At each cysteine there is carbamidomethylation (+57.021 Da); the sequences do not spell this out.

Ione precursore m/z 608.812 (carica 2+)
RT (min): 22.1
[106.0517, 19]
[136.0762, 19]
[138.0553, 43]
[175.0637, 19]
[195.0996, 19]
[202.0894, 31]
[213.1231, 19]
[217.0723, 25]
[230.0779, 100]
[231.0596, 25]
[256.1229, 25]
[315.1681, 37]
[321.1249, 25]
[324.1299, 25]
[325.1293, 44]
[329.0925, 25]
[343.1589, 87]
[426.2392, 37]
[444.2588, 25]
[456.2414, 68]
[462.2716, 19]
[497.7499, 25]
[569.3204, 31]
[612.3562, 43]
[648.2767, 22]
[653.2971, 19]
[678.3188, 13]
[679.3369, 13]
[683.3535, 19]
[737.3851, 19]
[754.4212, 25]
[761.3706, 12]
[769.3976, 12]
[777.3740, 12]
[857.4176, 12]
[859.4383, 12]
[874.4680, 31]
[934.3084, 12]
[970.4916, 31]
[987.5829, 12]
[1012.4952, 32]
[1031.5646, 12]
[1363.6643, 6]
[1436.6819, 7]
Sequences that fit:
1. DNIIINANSGVS (confident)
Elemental formula: C50H85N15O20; Calculated mass: 1215.6095 Da; Matched intensity: 41%; Backbone bonds with an ion: 7 of 11; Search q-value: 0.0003; Observed mass: 1215.609 Da
Marked peaks: 106.0517 y1+, 230.0779 b2+, 315.1681 a3+, 343.1589 b3+, 456.2414 b4+, 569.3204 b5+, 737.3851 b7-NH3+, 754.4212 b7+, 761.3706 y8+, 857.4176 y9-NH3+, 874.4680 y9+, 1012.4952 b10+

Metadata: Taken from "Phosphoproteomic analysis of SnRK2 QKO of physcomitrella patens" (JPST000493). Digestion protease: trypsin. Note that the instrument was TripleTOF 5600.